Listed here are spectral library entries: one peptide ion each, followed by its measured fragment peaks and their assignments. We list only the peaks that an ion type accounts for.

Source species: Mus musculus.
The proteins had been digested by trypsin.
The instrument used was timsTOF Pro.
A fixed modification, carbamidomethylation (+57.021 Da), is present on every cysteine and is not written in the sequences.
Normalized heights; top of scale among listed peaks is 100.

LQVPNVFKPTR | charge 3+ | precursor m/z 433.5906
212.103 1 int(PN)
214.157 1 a2
311.172 6 int(VPN)
356.192 4 y3-NH3
373.221 12 y3
410.238 1 int(VPNV)
458.237 2 int(PNVF)
484.283 1 y4-NH3
501.314 17 y4
520.797 1 y9-NH3^2+
535.286 1 b5-NH3
586.333 4 int(PNVFK)
631.361 2 y5-NH3
648.383 45 y5
747.450 25 y6
844.470 4 y7-NH3
861.495 33 y7
941.527 12 y8-NH3
958.545 100 y8
1057.614 22 y9
1168.649 14 y10-NH3
Reliability: 0.99

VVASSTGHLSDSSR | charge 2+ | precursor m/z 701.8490
270.182 1 b3
349.186 4 y3
551.238 6 y5
593.779 3 y12-H2O^2+
664.323 6 y6
693.344 3 prec-NH3^2+
711.378 3 a8
739.377 3 b8
801.383 4 y7
852.455 2 b9
858.408 8 y8
959.455 9 y9
1046.493 13 y10
1133.513 12 y11
1204.568 21 y12
1303.629 12 y13
1402.687 100 prec
Reliability: 0.99

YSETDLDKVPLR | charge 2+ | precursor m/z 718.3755
385.255 4 y3
484.325 2 y4
596.224 2 b5
612.419 4 y5
727.444 5 y6
824.329 1 b7
840.530 3 y7
952.426 1 b8
955.560 3 y8
1051.494 2 b9
1056.604 4 y9
1167.629 2 y10-H2O
1185.647 6 y10
1272.683 8 y11
1435.744 100 prec
Reliability: 0.99